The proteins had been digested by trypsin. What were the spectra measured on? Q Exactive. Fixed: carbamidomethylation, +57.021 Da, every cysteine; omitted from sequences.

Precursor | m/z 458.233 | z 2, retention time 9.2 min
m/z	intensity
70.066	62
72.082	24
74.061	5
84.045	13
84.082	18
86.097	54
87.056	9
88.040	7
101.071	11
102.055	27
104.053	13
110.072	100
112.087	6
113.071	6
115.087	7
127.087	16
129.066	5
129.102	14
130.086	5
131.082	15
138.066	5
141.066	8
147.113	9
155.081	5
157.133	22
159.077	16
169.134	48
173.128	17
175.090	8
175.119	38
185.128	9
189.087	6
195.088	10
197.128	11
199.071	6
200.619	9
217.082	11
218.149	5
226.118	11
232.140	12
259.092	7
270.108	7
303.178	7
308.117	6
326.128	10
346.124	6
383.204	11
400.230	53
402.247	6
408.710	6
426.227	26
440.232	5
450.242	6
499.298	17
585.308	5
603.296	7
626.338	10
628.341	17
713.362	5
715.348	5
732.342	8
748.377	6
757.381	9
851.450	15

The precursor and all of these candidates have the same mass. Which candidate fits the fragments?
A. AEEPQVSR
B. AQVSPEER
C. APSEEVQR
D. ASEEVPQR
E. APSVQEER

Option D. b and y ions that find a matching peak: 1 for A, 1 for B, 3 for C, 7 for D and 1 for E.

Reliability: highly likely, 90%
Annotation:
P immonium 70.066
V immonium 72.082
E-H2O immonium 84.045
Q immonium 101.071
E immonium 102.055
R-NH3 immonium 112.087
a2+ 131.082
b2-H2O+ 141.066
b2+ 159.077
y1+ 175.119
b3-H2O+ 270.108
y2+ 303.178
internal SEE 346.124
y3-NH3+ 383.204
y3+ 400.230
y4+ 499.298
y5+ 628.341
y6+ 757.381